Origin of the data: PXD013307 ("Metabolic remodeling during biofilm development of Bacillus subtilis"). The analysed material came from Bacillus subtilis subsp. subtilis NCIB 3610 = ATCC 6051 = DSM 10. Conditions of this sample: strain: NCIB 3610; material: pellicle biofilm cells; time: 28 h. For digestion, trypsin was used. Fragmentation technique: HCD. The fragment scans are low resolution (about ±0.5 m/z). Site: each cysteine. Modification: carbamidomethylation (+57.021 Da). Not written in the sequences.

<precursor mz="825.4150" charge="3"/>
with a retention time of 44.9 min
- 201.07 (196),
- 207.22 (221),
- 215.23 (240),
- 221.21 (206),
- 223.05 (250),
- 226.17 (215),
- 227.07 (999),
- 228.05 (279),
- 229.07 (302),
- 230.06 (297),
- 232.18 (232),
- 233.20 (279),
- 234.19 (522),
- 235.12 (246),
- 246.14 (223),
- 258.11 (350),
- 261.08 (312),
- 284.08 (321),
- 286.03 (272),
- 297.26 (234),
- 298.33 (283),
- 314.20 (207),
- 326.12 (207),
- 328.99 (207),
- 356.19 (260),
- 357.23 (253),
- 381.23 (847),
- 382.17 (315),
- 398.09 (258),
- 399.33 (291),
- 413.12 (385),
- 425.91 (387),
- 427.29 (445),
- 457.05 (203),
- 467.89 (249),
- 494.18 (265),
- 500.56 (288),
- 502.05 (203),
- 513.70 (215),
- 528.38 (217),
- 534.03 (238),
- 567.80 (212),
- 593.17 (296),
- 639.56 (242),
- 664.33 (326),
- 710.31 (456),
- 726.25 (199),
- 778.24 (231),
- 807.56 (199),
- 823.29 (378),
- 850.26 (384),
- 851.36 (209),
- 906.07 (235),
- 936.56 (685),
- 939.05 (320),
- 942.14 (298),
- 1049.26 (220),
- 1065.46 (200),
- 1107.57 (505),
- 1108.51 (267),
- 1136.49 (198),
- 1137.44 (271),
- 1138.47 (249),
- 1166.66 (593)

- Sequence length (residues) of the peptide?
  Number of residues: 21.

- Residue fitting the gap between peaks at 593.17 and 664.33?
  Difference 71.16, in line with alanine (A) (residue mass 71.04).

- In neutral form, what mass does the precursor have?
  A neutral mass of 2473.223 Da follows from (m/z − 1.00728) × 3.

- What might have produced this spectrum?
  LIEALHM[Oxidation]KDEPCEIDAVIFSK - 85%; or LIEALHM[Oxidation]KEEPCDIDAVIFSK - 15%
The fragments do not clearly separate these candidates.

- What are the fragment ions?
  b2 227.07; y2 234.19; y5^2+ 297.26; b3 356.19; y3 381.23; y3 iso1 382.17; b7^2+ 413.12; b4 427.29; y4 494.18; b13^3+ 528.38; y5 593.17; y6 664.33; b15^2+ 906.07

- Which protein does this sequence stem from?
  ATP phosphoribosyltransferase regulatory subunit (hisZ, O34459), residues 317 to 337.

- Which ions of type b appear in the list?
  b2, b3, b4, b7, b13 and b15.

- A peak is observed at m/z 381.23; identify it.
  The ion y3 gives the peak at m/z 381.23; it corresponds to the last 3 residues (FSK), charge 1+.